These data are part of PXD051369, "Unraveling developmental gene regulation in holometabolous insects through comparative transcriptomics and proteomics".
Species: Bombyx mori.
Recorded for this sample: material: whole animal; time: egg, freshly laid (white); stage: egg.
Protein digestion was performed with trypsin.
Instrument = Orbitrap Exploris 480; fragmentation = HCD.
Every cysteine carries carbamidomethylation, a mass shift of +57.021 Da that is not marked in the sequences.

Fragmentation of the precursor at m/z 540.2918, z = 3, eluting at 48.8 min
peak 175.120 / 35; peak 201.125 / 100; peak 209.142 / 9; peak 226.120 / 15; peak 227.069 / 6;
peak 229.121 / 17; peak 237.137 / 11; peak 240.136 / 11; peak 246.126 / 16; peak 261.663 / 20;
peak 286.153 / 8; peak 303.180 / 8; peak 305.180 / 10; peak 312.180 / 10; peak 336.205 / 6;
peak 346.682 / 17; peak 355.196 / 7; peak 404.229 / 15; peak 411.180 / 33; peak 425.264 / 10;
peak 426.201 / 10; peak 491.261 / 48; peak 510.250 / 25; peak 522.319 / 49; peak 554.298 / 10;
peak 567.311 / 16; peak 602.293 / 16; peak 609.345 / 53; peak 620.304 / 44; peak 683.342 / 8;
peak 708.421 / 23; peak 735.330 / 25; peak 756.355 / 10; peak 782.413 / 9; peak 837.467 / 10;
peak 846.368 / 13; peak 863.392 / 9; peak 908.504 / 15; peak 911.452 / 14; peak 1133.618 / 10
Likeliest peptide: DIEKPQAEVSPIHR
Posterior probability: 99%
PTMs: none
Molecular formula: C70H115N21O23
Intensity explained: 55%
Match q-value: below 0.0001
Peaks accounted for:
* 175.120 = y1
* 201.125 = a2
* 226.120 = int(PQ)
* 229.121 = b2
* 261.663 = y4++
* 305.180 = y5++
* 312.180 = y2
* 425.264 = y3
* 426.201 = int(PQAE)
* 522.319 = y4
* 567.311 = y10++
* 609.345 = y5
* 708.421 = y6
* 782.413 = b7
* 837.467 = y7
* 908.504 = y8
* 911.452 = b8
* 1133.618 = y10
Probably mixed in: SWHVVM(ox)QDESTQR, 3+, precursor 540.25. Ions: y2 303.180, y3 404.229, b3 411.180, y4 491.261, b4 510.250, y5 620.304, y6 735.330, b6 756.355, y7 863.392